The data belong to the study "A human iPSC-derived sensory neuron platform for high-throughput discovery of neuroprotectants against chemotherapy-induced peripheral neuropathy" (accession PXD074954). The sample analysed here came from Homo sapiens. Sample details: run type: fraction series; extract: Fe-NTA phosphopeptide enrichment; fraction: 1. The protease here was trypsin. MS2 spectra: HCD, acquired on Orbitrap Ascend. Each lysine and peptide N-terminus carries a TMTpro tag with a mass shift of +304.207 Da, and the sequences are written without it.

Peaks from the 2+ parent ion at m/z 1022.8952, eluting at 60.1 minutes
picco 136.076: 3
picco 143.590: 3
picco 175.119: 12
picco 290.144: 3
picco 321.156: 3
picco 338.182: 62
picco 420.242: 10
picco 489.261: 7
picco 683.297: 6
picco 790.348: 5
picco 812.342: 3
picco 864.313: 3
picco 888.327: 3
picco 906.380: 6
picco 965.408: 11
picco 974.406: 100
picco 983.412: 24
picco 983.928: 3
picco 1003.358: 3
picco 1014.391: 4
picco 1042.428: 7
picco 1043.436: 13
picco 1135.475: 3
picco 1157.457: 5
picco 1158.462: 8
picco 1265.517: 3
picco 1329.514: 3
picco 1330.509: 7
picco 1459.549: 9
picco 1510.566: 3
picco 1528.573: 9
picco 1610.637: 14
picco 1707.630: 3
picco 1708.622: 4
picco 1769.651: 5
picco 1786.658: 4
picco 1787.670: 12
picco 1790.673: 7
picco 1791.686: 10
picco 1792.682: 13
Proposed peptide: DS[+79.9663]EGDDTEETEDYR (confidence 99%)
Calculated monoisotopic mass: 2043.7755 Da | Precursor mass error: +0.2 ppm | Share of listed intensity explained: 32% | Bond coverage: 8 of 13 | Protein match: Bcl-2-associated transcription factor 1 (BCLAF1, Q9NYF8) | Species: Homo sapiens | Precursor neutral mass: 2043.776 Da | Termini: one end was not made by the enzyme | Order not shown by the fragments: S2-E3, G4-D5, T7-E8, T10-D12
Ions assigned:
picco 136.076: 3 = immonium Y
picco 143.590: 3 = ?
picco 175.119: 12 = y1
picco 290.144: 3 = ?
picco 321.156: 3 = y2-NH3
picco 338.182: 62 = y2
picco 420.242: 10 = b1
picco 489.261: 7 = b2-H3PO4
picco 683.297: 6 = y5
picco 790.348: 5 = b5-H3PO4
picco 812.342: 3 = y6
picco 864.313: 3 = ?
picco 888.327: 3 = b5
picco 906.380: 6 = ?
picco 965.408: 11 = ?
picco 974.406: 100 = ?
picco 983.412: 24 = ?
picco 983.928: 3 = ?
picco 1003.358: 3 = b6
picco 1014.391: 4 = ?
picco 1042.428: 7 = y8
picco 1043.436: 13 = ?
picco 1135.475: 3 = b8-H3PO4
picco 1157.457: 5 = y9
picco 1158.462: 8 = ?
picco 1265.517: 3 = ?
picco 1329.514: 3 = y11
picco 1330.509: 7 = ?
picco 1459.549: 9 = ?
picco 1510.566: 3 = ?
picco 1528.573: 9 = ?
picco 1610.637: 14 = ?
picco 1707.630: 3 = ?
picco 1708.622: 4 = ?
picco 1769.651: 5 = ?
picco 1786.658: 4 = ?
picco 1787.670: 12 = ?
picco 1790.673: 7 = ?
picco 1791.686: 10 = ?
picco 1792.682: 13 = ?